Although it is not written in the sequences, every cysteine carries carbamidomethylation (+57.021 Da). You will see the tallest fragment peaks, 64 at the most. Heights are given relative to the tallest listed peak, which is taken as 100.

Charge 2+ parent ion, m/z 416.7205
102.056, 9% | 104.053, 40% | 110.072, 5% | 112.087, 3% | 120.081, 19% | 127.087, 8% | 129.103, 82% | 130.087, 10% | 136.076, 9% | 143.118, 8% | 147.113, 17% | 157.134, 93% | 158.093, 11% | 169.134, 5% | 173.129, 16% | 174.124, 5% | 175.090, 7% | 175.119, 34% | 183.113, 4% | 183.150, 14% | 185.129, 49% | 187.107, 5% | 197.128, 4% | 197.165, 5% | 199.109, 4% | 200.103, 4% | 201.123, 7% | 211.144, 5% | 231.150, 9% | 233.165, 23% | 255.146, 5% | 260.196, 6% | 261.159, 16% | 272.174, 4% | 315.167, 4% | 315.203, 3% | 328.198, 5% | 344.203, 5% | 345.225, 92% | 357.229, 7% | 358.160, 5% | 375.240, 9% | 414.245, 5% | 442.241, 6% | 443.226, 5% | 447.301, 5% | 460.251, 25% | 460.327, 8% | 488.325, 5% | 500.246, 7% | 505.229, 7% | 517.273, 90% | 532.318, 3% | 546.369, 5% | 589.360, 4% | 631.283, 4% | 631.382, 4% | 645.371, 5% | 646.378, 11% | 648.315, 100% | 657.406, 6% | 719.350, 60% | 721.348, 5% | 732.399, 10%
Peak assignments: 175.12 is y_1, 345.23 is y_3, 460.25 is y_4, 517.27 is y_5, 648.32 is y_6, 719.35 is y_7, 185.13 is b_2, 158.09 is y_1-NH3, 328.20 is y_3-NH3, 442.24 is y_4-H2O, 443.23 is y_4-NH3, 500.25 is y_5-NH3, 631.28 is y_6-NH3, 157.13 is a_2, 104.05 is immonium M, 112.09 is immonium R-NH3
Top candidate: LAMGN[Deamidated]GLR (0.99)
Formula: C34H61N11O11S
Precursor error: -1.0 ppm
Share of listed intensity explained: 59%
From protein: Long-chain fatty acid transport protein 5 (SLC27A5, Q9Y2P5)
Measured neutral mass: 831.426 Da
Order taken from the database: G6-L7

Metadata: The biological source of the sample is Homo sapiens. Sample details: material: liver tissue; method: LC-MS/MS, Q Exactive HF. Protease for the digest: trypsin. Fragmentation | HCD.